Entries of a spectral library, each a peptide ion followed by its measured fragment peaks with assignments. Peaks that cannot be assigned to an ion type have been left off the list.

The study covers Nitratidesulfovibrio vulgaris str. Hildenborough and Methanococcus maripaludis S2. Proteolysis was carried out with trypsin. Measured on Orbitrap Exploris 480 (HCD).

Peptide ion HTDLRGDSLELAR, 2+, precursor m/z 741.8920
- 110.07|15 [imm H]
- 175.12|37 [y1]
- 327.21|10 [int(LRG)]
- 359.24|13 [y3]
- 562.77|6 [b10^2+]
- 565.32|100 [y10^2+]
- 622.83|8 [y11^2+]
- 654.83|7 [b12^2+]
- 673.35|6 [y12^2+]
- 688.40|24 [y6]
- 732.89|50 [precursor-H2O^2+]
- 733.39|82 [precursor-H2O^2+ isotope]
- 795.38|21 [b7]
- 860.44|8 [y8]
- 1124.54|11 [b10]
- 1280.66|6 [a12]
- 1308.67|14 [b12]
Assignment confidence: 99%

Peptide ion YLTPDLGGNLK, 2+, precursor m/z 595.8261
- 129.10|51 [y1-H2O]
- 130.09|6 [y1-NH3]
- 136.08|57 [imm Y]
- 147.11|11 [y1]
- 171.11|4 [int(LG)]
- 199.11|4 [int(TP)]
- 213.09|6 [int(PD)]
- 215.14|8 [int(LT)]
- 249.16|79 [a2]
- 277.16|59 [b2]
- 326.17|4 [int(PDL)]
- 378.20|15 [b3]
- 407.23|41 [y8^2+]
- 431.26|4 [y4]
- 448.75|14 [y9-H2O^2+]
- 457.75|21 [y9^2+]
- 488.28|18 [y5]
- 554.26|4 [int(PDLGGN)]
- 586.82|6 [precursor-H2O^2+]
- 601.37|29 [y6]
- 716.40|22 [y7]
- 795.44|3 [y8-H2O]
- 796.43|4 [y8-NH3]
- 813.45|100 [y8]
- 914.50|54 [y9]
- 1027.58|6 [y10]
Assignment confidence: 99%